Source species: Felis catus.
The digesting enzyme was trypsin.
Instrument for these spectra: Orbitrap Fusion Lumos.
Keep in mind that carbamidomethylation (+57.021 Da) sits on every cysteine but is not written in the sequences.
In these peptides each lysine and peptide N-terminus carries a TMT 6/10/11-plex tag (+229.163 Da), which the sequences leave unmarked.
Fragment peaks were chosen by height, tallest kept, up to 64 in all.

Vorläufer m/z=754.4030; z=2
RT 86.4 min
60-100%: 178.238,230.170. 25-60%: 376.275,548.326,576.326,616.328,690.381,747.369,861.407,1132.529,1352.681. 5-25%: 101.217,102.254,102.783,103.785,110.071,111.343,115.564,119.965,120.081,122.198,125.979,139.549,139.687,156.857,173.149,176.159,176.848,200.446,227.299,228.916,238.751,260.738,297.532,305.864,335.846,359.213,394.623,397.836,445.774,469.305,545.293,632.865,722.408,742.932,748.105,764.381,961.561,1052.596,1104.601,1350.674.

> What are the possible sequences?
EWAMNVGDK (99%)

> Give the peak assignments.
m/z 230.17: whole tag
m/z 359.21: b1
m/z 376.28: y1
m/z 545.29: b2
m/z 548.33: y3
m/z 616.33: b3
m/z 747.37: b4
m/z 861.41: b5
m/z 1132.53: b8

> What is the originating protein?
catechol O-methyltransferase (COMT, A0ABI7ZGY3), residues 84 to 92.

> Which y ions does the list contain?
y1 and y3.

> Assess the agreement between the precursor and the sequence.
m/z calculated: 754.4026. Resulting error: +0.5 ppm.

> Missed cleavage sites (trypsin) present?
None were missed.